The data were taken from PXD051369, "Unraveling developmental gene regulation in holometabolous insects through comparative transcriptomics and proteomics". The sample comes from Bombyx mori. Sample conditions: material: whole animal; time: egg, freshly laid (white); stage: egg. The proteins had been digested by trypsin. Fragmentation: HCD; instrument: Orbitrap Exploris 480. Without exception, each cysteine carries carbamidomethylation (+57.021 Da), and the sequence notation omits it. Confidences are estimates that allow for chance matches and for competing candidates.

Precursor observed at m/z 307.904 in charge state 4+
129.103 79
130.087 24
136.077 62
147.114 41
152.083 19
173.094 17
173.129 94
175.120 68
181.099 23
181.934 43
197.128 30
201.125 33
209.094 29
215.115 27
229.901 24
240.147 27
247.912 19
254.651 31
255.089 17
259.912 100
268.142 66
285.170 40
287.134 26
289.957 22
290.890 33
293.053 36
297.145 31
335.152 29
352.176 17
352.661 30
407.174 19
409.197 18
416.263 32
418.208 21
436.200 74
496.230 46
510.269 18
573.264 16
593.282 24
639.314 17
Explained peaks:
- 436.200: y3
- 175.120: y1
- 268.142: b2-NH3
- 285.170: b2
- 335.152: y2
- 287.134: y4 2+
- 407.174: y6-H2O 2+
- 510.269: b4-NH3
- 639.314: b5-NH3
- 573.264: y4
Putative IDs:
* QRIEEHTCR, 0.99
Calculated monoisotopic mass: 1227.5779 Da | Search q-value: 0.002 | From protein: Beta-hexosaminidase (A0A8R2AJL6) | Residues: 531-539